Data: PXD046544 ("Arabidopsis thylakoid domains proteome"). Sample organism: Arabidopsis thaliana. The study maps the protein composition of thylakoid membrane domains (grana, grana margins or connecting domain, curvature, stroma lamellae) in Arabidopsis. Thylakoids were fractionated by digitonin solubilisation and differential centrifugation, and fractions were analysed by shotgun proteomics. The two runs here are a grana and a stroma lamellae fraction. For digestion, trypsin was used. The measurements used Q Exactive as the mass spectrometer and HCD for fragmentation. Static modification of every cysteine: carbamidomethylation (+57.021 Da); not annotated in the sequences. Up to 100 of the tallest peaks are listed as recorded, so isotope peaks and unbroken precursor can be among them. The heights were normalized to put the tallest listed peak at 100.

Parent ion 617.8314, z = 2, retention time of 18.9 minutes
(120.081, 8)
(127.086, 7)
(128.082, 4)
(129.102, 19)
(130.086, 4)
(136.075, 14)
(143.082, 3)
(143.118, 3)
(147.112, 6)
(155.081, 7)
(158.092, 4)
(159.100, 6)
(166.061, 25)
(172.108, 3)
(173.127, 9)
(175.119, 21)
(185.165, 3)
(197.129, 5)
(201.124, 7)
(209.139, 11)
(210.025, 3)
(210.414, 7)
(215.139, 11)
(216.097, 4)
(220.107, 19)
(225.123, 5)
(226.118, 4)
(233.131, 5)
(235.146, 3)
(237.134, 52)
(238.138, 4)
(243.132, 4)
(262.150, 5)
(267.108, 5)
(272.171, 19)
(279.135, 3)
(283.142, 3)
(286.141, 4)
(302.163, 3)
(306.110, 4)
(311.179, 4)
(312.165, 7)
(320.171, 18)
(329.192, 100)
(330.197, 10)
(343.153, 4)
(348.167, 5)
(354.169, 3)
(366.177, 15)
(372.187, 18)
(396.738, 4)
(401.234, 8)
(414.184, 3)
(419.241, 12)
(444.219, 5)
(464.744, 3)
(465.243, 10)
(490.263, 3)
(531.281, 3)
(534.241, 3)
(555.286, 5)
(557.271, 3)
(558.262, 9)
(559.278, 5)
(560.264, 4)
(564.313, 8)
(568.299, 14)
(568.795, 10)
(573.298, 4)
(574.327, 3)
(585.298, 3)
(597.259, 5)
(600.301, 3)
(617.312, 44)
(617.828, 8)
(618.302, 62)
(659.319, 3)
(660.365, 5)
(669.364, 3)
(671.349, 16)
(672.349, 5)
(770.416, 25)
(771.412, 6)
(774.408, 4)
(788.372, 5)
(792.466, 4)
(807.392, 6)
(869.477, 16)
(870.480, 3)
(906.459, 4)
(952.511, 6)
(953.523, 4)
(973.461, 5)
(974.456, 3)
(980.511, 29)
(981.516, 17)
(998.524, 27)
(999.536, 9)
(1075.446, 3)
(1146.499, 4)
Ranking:
* VHT(fo)VVLNDPGR, probability 0.90
PTMs: formylation on T3 | Theoretical neutral mass: 1233.6466 Da | Error: +1.3 ppm | Intensity explained: 48% | Protein's organism: Arabidopsis thaliana | Observed mass: 1233.648 Da
Assigned peaks:
175.119: y1+
329.192: y3+
444.219: y4+
558.262: y5+
671.349: y6+
770.416: y7+
869.477: y8+
998.524: y9+
568.299: y10++
237.134: b2+
366.177: b3+
465.243: b4+
564.313: b5+
906.459: b8+
158.092: y1-NH3+
312.165: y3-NH3+
980.511: y9-H2O+
348.167: b3-H2O+
774.408: b7-NH3+
209.139: a2+
617.828: precursor++
127.086: internal PG-CO
155.081: internal PG
267.108: internal HT(fo)
238.138: b2+ 13C
330.197: y3+ 13C
568.795: y10++ 13C
672.349: y6+ 13C
870.480: y8+ 13C
981.516: y9-H2O+ 13C
999.536: y9+ 13C